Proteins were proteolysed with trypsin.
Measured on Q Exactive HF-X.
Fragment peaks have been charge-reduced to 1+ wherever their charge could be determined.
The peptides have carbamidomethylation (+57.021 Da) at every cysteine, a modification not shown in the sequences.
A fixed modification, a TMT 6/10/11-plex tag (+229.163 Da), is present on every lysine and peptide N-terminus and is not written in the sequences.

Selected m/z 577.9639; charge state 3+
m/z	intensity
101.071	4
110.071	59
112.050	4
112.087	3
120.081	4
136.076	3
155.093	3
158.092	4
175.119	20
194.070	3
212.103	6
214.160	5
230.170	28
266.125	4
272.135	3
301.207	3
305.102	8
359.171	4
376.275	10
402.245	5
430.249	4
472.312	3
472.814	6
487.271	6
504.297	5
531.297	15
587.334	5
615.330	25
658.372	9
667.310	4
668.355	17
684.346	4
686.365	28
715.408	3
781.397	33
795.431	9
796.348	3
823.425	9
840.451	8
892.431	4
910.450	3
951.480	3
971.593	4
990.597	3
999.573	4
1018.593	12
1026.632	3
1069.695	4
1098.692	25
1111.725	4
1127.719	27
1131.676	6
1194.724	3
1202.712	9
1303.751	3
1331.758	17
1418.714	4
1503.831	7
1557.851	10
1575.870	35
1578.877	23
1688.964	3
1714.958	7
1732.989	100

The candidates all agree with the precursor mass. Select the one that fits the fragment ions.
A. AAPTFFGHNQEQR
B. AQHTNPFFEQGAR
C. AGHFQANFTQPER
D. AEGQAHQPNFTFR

Candidate D, AEGQAHQPNFTFR. The number of matched b and y ions is 2 for A, 3 for B, 2 for C and 10 for D.

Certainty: very high, 99%
Fragment ions: immonium H 110.071, y6 781.397, b5 686.365, intact tag 230.170, b4 615.330, y1 175.119, b5-18 668.355, b6 823.425, a5 658.372, a6 795.431, b3 487.271, a4 587.334, y5 684.346, b2 430.249, y1-17 158.092, immonium F 120.081, immonium Q 101.071, y7-17 892.431, internal-PNF 359.171, immonium R-17 112.087, b7 951.480, b1 301.207